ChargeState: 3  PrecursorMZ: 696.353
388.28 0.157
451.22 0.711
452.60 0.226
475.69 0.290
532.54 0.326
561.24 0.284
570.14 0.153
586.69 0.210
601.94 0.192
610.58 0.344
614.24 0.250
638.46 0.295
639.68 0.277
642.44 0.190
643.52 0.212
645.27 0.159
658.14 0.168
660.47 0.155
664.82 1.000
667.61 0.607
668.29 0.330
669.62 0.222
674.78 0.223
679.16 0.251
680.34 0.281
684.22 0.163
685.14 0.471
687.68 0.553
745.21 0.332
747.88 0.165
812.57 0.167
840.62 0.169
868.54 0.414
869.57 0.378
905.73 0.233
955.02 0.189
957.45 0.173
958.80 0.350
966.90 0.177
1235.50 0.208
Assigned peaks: 451.22 -> y1, 868.54 -> y5, 570.14 -> y8^2, 638.46 -> y9^2, 684.22 -> b3, 812.57 -> b4, 532.54 -> b6^2, 610.58 -> b8^2, 667.61 -> b9^2
Suggested sequence: [+304.2071]-SYEQHNGVDGNMK[+304.2071] - 99%
Modified residues: a TMTpro tag on the N-terminus and a TMTpro tag on K13; Chemical formula: C76[13C]14H141N21[15N]4O29S; Calculated monoisotopic mass: 2086.0399 Da; Explained intensity: 27%; Protein's organism: Homo sapiens; Observed mass: 2086.037 Da; Residues the ladder does not order: S1-E3, G7-V8, G10-M12

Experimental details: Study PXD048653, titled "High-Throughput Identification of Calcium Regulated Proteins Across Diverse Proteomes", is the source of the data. The sample analysed here came from Homo sapiens. Conditions of this sample: strain: HEK293T; material: cell lysate, soluble fraction after heating; treatment: thermal gradient 42-62 °C (PISA); fraction: 2. Enzymatic digestion was performed using trypsin. Run on Orbitrap Eclipse, fragmented with CID. Expect fragment mass errors of up to 0.5 m/z.